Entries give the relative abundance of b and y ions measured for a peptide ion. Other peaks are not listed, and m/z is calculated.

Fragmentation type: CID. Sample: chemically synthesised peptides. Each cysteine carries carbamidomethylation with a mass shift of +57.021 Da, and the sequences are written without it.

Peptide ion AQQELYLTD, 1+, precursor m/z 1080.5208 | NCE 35
570.288	0.110 <b_5>
624.324	0.020 <y_5>
733.352	0.390 <b_6>
753.367	0.040 <y_6>
846.436	0.910 <b_7>
881.425	0.050 <y_7>
947.483	1.000 <b_8>

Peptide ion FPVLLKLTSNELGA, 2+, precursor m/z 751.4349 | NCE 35
245.128	0.020 <b_2>
260.160	0.030 <y_3>
344.197	0.070 <b_3>
389.203	0.020 <y_4>
457.281	0.100 <b_4>
500.315	0.010 <b_9++>
503.246	0.030 <y_5>
523.298	0.010 <y_10++>
570.365	0.270 <b_5>
590.278	0.190 <y_6>
621.858	0.280 <b_11++>
629.374	0.060 <y_12++>
677.901	0.080 <y_13++>
678.400	1.000 <b_12++>
691.326	0.190 <y_7>
698.460	0.270 <b_6>
706.911	0.210 <b_13++>
804.410	0.080 <y_8>
811.544	0.190 <b_7>
912.592	0.360 <b_8>
932.505	0.160 <y_9>
999.624	0.070 <b_9>
1045.589	0.170 <y_10>
1113.667	0.070 <b_10>
1158.673	0.090 <y_11>
1242.709	0.190 <b_11>
1257.741	0.040 <y_12>
1355.793	0.050 <b_12>

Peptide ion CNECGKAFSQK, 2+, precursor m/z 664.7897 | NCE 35
275.081	0.380 <b_2>
362.203	0.580 <y_3>
375.139	0.010 <b_6++>
404.123	0.470 <b_3>
410.657	0.020 <b_7++>
463.232	0.100 <y_8++>
484.192	0.030 <b_8++>
509.272	0.580 <y_4>
527.753	0.190 <y_9++>
564.154	0.280 <b_4>
580.309	1.000 <y_5>
584.774	0.300 <y_10++>
591.737	0.140 <b_10++>
621.176	0.240 <b_5>
708.404	0.160 <y_6>
749.271	0.180 <b_6>
765.425	0.690 <y_7>
820.308	0.250 <b_7>
925.456	0.930 <y_8>
967.376	0.560 <b_8>
1054.499	0.680 <y_9>
1168.542	0.020 <y_10>
1182.467	0.260 <b_10>

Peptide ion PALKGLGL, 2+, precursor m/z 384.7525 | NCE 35
132.102	0.060 <y_1>
169.097	0.350 <b_2>
189.123	0.130 <y_2>
282.181	0.090 <b_3>
290.694	0.050 <b_6++>
319.205	0.060 <b_7++>
359.229	0.040 <y_4>
410.276	0.040 <b_4>
467.298	0.030 <b_5>
487.324	0.170 <y_5>
580.382	0.170 <b_6>
600.408	1.000 <y_6>
637.403	0.100 <b_7>
671.445	0.530 <y_7>

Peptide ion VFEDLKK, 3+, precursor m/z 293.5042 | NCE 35
147.113	0.040 <y_1>
194.650	1.000 <y_3++>
247.144	0.150 <b_2>
252.163	0.010 <y_4++>
275.208	0.070 <y_2>
316.684	0.240 <y_5++>
366.700	0.020 <b_6++>
376.187	0.040 <b_3>
390.219	0.880 <y_6++>
491.214	0.200 <b_4>

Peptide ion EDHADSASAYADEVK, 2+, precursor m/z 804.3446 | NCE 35
246.181	0.020 <y_2>
375.224	0.030 <y_3>
382.136	0.050 <b_3>
407.154	0.010 <b_8++>
453.173	0.040 <b_4>
490.251	0.040 <y_4>
561.288	0.070 <y_5>
568.200	0.070 <b_5>
617.236	0.010 <b_12++>
655.232	0.040 <b_6>
681.758	0.010 <b_13++>
682.310	0.470 <y_13++>
724.351	0.100 <y_6>
726.269	0.060 <b_7>
731.292	0.020 <b_14++>
739.823	0.110 <y_14++>
795.388	1.000 <y_7>
813.301	0.010 <b_8>
882.420	0.170 <y_8>
884.338	0.040 <b_9>
953.457	0.100 <y_9>
1040.490	0.160 <y_10>
1047.401	0.050 <b_10>
1118.438	0.040 <b_11>
1155.516	0.250 <y_11>
1226.554	0.140 <y_12>
1233.465	0.050 <b_12>
1362.508	0.050 <b_13>
1363.612	0.030 <y_13>
1461.576	0.030 <b_14>

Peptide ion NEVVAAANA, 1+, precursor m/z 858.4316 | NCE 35
343.161	0.070 <b_3>
417.209	0.100 <y_5>
442.230	0.070 <b_4>
513.267	0.160 <b_5>
516.278	0.110 <y_6>
584.304	0.440 <b_6>
615.346	0.040 <y_7>
655.341	1.000 <b_7>
744.389	0.020 <y_8>
769.384	0.590 <b_8>

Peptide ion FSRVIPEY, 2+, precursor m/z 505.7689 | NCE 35
182.081	0.100 <y_1>
350.711	0.020 <b_6++>
391.209	0.020 <b_3>
408.177	0.850 <y_3>
415.232	0.120 <b_7++>
490.277	0.020 <b_4>
521.261	0.020 <y_4>
603.361	1.000 <b_5>
700.414	0.010 <b_6>
829.457	0.270 <b_7>

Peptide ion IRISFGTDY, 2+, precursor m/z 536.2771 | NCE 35
182.081	0.310 <y_1>
270.192	0.200 <b_2>
297.108	0.450 <y_2>
383.277	0.090 <b_3>
388.227	0.030 <b_7++>
398.156	0.070 <y_3>
445.740	0.640 <b_8++>
455.177	0.170 <y_4>
470.309	0.350 <b_4>
602.246	0.250 <y_5>
617.377	0.460 <b_5>
674.398	0.170 <b_6>
689.278	0.060 <y_6>
775.446	0.690 <b_7>
802.362	0.280 <y_7>
890.473	1.000 <b_8>
958.463	0.010 <y_8>

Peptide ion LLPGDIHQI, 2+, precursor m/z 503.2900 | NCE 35
227.175	0.090 <b_2>
390.206	1.000 <y_7++>
437.743	0.080 <b_8++>
446.748	0.030 <y_8++>
779.405	0.290 <y_7>

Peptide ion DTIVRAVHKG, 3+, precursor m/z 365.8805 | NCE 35
171.100	0.010 <y_3++>
217.082	0.100 <b_2>
330.166	0.010 <b_3>
334.204	0.040 <y_6++>
341.193	0.040 <y_3>
383.738	0.300 <y_7++>
440.262	1.000 <y_4>
490.804	0.020 <y_9++>
511.299	0.020 <y_5>

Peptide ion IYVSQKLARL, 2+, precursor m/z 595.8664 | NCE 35
277.155	0.320 <b_2>
288.203	0.060 <y_2>
300.713	0.010 <y_5++>
359.240	0.140 <y_3>
360.208	0.030 <b_6++>
364.742	0.030 <y_6++>
376.223	0.070 <b_3>
408.259	0.180 <y_7++>
452.269	0.030 <b_8++>
457.793	0.650 <y_8++>
463.255	0.130 <b_4>
472.324	0.330 <y_4>
530.319	0.460 <b_9++>
539.324	1.000 <y_9++>
600.419	0.100 <y_5>
719.409	0.050 <b_6>
728.478	0.160 <y_6>
815.510	0.570 <y_7>
832.493	0.070 <b_7>
903.530	0.040 <b_8>
914.578	0.580 <y_8>
1059.631	0.010 <b_9>
1077.641	0.050 <y_9>

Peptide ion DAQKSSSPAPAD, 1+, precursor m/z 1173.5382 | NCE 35
443.225	0.040 <b_4>
470.225	0.150 <y_5>
530.257	0.150 <b_5>
557.257	0.100 <y_6>
617.289	0.110 <b_6>
644.289	0.020 <y_7>
704.321	0.430 <b_7>
731.321	0.110 <y_8>
801.374	0.160 <b_8>
859.416	0.370 <y_9>
872.411	0.700 <b_9>
969.464	0.080 <b_10>
987.474	0.130 <y_10>
1040.501	0.770 <b_11>
1058.511	1.000 <y_11>

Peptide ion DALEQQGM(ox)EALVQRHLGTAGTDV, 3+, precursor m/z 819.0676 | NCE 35
300.155	0.070 <b_3>
429.198	0.100 <b_4>
557.257	0.050 <b_5>
577.799	0.020 <y_11++>
620.289	0.020 <y_7>
627.333	0.060 <y_12++>
683.875	0.060 <y_13++>
685.315	0.070 <b_6>
719.394	0.140 <y_14++>
733.373	0.010 <y_8>
742.337	0.040 <b_7>
783.915	0.050 <y_15++>
857.433	0.060 <y_16++>
861.915	0.010 <b_15++>
885.944	0.700 <y_17++>
889.372	0.010 <b_8>
918.457	0.030 <b_16++>
946.968	0.030 <b_17++>
949.973	0.510 <y_18++>
997.492	0.050 <b_18++>
1014.002	1.000 <y_19++>
1033.010	0.050 <b_19++>
1061.521	0.090 <b_20++>
1078.524	1.000 <y_20++>
1089.452	0.020 <b_10>
1112.045	0.060 <b_21++>
1135.066	0.120 <y_21++>
1169.558	0.060 <b_22++>
1170.584	0.030 <y_22++>